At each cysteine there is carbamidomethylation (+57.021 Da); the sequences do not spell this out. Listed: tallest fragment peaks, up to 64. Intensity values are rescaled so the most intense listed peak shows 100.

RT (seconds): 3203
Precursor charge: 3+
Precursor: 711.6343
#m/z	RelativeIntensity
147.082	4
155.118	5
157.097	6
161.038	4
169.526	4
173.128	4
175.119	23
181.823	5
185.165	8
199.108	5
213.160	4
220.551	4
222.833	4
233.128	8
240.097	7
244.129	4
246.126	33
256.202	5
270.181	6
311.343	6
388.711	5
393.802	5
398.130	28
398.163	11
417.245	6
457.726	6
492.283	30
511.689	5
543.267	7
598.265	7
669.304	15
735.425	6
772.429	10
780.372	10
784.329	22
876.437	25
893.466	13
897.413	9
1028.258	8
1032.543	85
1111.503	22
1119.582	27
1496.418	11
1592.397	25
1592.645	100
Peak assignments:
- y1, 175.119
- a2, 246.126
- y4, 598.265
- y5, 669.304
- y6, 784.329
- y7, 897.413
- y9, 1111.503
Top hit: CLDDDQM[Oxidation]KDVIDAMYER [strong, 90%]
Error: -2.3 ppm; Explained intensity: 20%; Bond coverage: 6 of 16; Protein match: cAMP-dependent protein kinase type II regulatory subunit (G4LV34); Residues: 122-138; Organism: Schistosoma mansoni; Observed mass: 2131.881 Da; Order taken from the database: C1-K8, D9-V10, M14-E16
Probably mixed in: GVIVM[Oxidation]GTQNVSPYQQVIER/3 at m/z 712.04, with b2 157.097, b3 270.181, y3 417.245, y6 772.429, y8 1032.543, y9 1119.582

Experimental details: The sample was taken from Schistosoma mansoni. Peptides were produced with trypsin as the protease. Spectrometer: Q Exactive HF.